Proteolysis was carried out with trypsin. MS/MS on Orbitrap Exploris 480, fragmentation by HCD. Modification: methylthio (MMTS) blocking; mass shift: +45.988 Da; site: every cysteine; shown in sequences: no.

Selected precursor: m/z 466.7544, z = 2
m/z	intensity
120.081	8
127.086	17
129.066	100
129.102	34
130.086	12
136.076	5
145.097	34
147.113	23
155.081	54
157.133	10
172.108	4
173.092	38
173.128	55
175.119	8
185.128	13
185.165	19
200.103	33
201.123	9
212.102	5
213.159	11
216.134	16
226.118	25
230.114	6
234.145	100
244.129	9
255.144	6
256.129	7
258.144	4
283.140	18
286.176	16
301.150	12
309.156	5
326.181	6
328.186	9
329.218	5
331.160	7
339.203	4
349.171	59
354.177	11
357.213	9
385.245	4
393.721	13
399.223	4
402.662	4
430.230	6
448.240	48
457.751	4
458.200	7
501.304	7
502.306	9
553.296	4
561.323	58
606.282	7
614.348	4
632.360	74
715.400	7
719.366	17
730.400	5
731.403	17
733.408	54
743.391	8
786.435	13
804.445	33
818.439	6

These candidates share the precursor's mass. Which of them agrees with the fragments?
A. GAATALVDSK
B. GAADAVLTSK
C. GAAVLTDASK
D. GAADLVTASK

It's A: GAATALVDSK.

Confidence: 99%
Peak assignments: 129.066 [b2] | 129.102 [y1-H2O] | 130.086 [y1-NH3] | 145.097 [int. AT-CO] | 147.113 [y1] | 155.081 [int. AT-H2O] | 157.133 [int. AL-CO] | 172.108 [a3] | 173.092 [int. AT] | 185.128 [int. AL] | 185.165 [int. LV-CO] | 200.103 [b3] | 213.159 [int. LV] | 216.134 [y2-H2O] | 226.118 [int. AAT-H2O] | 234.145 [y2] | 244.129 [int. AAT] | 283.140 [b4-H2O] | 286.176 [int. TAL] | 301.150 [b4] | 328.186 [int. LVD] | 331.160 [y3-H2O] | 349.171 [y3] | 354.177 [b5-H2O] | 357.213 [int. ATAL] | 385.245 [int. TALV] | 393.721 [y8-H2O++] | 399.223 [int. ALVD] | 430.230 [y4-H2O] | 448.240 [y4] | 457.751 [precursor-H2O++] | 561.323 [y5] | 614.348 [y6-H2O] | 632.360 [y6] | 715.400 [y7-H2O] | 733.408 [y7] | 786.435 [y8-H2O] | 804.445 [y8]